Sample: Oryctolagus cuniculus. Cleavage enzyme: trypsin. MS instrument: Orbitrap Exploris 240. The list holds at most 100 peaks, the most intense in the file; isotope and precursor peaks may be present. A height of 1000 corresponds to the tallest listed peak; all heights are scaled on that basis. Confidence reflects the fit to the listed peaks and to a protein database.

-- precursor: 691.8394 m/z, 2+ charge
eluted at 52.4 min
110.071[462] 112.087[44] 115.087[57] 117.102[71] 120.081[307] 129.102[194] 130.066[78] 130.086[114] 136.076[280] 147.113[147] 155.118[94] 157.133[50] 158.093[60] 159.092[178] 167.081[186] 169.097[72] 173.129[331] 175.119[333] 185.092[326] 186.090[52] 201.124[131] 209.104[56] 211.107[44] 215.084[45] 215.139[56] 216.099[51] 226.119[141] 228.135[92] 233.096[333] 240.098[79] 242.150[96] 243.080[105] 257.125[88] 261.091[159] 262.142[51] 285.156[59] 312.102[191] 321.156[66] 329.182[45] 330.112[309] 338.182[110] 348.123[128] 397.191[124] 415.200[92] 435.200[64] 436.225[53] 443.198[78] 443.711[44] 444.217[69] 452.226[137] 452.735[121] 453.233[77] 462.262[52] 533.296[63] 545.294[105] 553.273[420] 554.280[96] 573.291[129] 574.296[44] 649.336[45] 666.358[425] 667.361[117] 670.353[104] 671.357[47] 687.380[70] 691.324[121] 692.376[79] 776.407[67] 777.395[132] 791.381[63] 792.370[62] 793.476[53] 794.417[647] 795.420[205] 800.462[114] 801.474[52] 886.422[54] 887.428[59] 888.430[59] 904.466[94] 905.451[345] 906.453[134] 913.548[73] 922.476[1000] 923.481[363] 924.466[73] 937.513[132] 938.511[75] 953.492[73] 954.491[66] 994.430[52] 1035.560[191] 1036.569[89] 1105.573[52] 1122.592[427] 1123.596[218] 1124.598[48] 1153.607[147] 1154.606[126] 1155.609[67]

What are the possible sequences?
{"EMSIQQLTNYR": "secure"}

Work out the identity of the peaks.
922.48 -> y7 | 794.42 -> y6 | 1122.59 -> y9 | 666.36 -> y5 | 553.27 -> y4 | 923.48 -> y7 isotope | 905.45 -> y7-NH3 | 233.10 -> a2 | 175.12 -> y1 | 173.13 -> SI-CO internal | 330.11 -> b3-H2O | 136.08 -> Y immonium | 1123.60 -> y9 isotope | 795.42 -> y6 isotope | 1035.56 -> y8 | 261.09 -> b2 | 452.23 -> y3 | 906.45 -> y7-NH3 isotope | 777.40 -> y6-NH3 | 201.12 -> SI internal | 348.12 -> b3 | 452.74 -> y7-H2O(2+) | 667.36 -> y5 isotope | 338.18 -> y2 | 243.08 -> b2-H2O | 554.28 -> y4 isotope | 242.15 -> IQ internal | 904.47 -> y7-H2O | 1036.57 -> y8 isotope | 257.13 -> QQ internal | 443.20 -> b4-H2O | 453.23 -> y7-H2O(2+) isotope | 776.41 -> y6-H2O | 321.16 -> y2-NH3 | 435.20 -> y3-NH3 | 158.09 -> y1-NH3 | 215.14 -> LT internal | 1105.57 -> y9-NH3 | 216.10 -> TN internal | 1124.60 -> y9 2nd isotope | 649.34 -> y5-NH3 | 329.18 -> SIQ internal | 112.09 -> R-NH3 immonium

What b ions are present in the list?
b2 and b3.

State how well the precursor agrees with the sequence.
We calculate m/z 691.8403, so the error is -1.3 ppm.

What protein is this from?
Calretinin (CALB2, G1T9U6), residues 234 to 244.

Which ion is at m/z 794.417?
The peak at m/z 794.417 is assigned to y6, which represents the last 6 residues (QLTNYR), charge 1+.